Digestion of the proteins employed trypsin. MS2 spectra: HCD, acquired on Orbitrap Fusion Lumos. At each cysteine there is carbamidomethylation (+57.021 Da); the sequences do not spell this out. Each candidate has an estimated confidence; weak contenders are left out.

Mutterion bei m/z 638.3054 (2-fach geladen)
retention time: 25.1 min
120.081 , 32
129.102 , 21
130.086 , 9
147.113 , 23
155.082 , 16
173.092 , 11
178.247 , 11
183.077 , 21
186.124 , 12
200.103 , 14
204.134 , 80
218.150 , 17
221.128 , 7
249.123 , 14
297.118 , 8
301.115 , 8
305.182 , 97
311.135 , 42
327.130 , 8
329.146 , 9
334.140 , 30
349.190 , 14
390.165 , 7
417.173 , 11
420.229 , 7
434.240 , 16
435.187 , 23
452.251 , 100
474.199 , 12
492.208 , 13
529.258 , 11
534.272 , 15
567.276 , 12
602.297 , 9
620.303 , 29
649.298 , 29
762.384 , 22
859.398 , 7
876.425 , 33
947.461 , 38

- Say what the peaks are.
  147.113: y1 +K | 218.150: y2 +A | 349.190: y3 +M | 420.229: y4 +A | 534.272: y5 +N | 649.298: y6 +D | 762.384: y7 +L | 876.425: y8 +N | 947.461: y9 +A | 329.146: b3 +EAQ | 129.102: y1-H2O | 130.086: y1-NH3 | 859.398: y8-NH3 | 529.258: y10-H2O(2+) | 183.077: b2-H2O | 311.135: b3-H2O | 173.092: a2 | 301.115: internal-DNA

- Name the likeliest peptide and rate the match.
  EAQANLDNAMAK
Probability: 0.99